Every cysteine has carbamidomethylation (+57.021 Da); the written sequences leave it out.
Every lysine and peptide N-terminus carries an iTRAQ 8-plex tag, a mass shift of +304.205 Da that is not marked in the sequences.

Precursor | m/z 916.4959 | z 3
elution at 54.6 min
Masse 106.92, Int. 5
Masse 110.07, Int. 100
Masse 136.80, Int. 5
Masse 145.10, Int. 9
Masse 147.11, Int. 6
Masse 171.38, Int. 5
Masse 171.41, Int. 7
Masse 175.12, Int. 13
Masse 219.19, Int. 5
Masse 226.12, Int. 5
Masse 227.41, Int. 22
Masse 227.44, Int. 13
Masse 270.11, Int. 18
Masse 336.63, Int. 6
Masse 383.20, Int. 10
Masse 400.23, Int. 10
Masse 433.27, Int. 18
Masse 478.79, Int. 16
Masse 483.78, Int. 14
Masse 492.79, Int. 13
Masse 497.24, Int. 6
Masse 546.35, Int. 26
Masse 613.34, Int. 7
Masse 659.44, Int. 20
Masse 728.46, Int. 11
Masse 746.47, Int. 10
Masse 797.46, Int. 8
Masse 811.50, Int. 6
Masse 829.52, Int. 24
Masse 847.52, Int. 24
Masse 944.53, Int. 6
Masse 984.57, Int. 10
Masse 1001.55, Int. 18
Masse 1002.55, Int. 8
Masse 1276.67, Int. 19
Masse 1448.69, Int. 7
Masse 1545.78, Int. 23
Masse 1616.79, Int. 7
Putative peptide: QLISTHFAPGDFQGFALVNPQR (prob. 0.90)
Calculated monoisotopic mass: 2746.4498 Da
Intensity explained: 78%
Cleavages seen: 15 of 21
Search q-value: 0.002
Explained peaks:
imm H: 110.07
y(1): 175.12
PQ internal: 226.12
PGD internal: 270.11
y(3)-NH3: 383.20
y(3): 400.23
b(1): 433.27
b(6)-H2O(2+): 483.78
b(6)(2+): 492.79
y(4)-NH3: 497.24
b(2): 546.35
y(5): 613.34
b(3): 659.44
b(4)-H2O: 728.46
b(4): 746.47
y(7): 797.46
b(5)-H2O: 829.52
b(5): 847.52
y(8): 944.53
b(6): 984.57
y(9): 1001.55
y(11): 1276.67
y(14): 1545.78
y(15): 1616.79

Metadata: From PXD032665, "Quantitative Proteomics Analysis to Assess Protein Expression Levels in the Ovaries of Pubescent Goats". The origin of the sample is Capra hircus. Recorded for this sample: strain: Anhui white goat; material: ovary; itraq mix: prepubertal and pubertal ovaries. Digestion protease: trypsin. Instrument used: Q Exactive HF.